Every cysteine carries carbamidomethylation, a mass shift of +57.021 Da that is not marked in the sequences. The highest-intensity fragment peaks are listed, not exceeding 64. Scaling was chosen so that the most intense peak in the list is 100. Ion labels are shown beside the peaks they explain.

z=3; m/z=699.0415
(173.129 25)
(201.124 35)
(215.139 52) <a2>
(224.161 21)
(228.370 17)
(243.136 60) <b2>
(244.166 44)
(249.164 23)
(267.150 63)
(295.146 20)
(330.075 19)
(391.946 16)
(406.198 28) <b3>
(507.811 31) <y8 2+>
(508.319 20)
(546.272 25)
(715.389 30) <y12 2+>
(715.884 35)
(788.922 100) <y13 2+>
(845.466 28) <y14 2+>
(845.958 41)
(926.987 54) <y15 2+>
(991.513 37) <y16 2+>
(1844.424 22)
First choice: IEYLFGENDIFVVPQRR
Estimated confidence: 0.90
Next best: none in contention
Modifications: none | Molecular formula: C97H147N25O27 | Mass error: +6.1 ppm | Cleavages seen: 6 of 16 | Precursor neutral mass: 2094.103 Da | Order not fixed by the main ion series: G6-D9, I10-R17

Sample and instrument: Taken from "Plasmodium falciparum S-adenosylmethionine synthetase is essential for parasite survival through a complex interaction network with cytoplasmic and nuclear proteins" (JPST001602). Sample conditions: organism: Plasmodium falciparum; strain: NF54; extract: streptavidin pull-down of biotinylated proteins; method: nanoLC-MS/MS Orbitrap Exploris 480 DDA positive mode. Digestion protease: trypsin. Peptide fragmentation: HCD.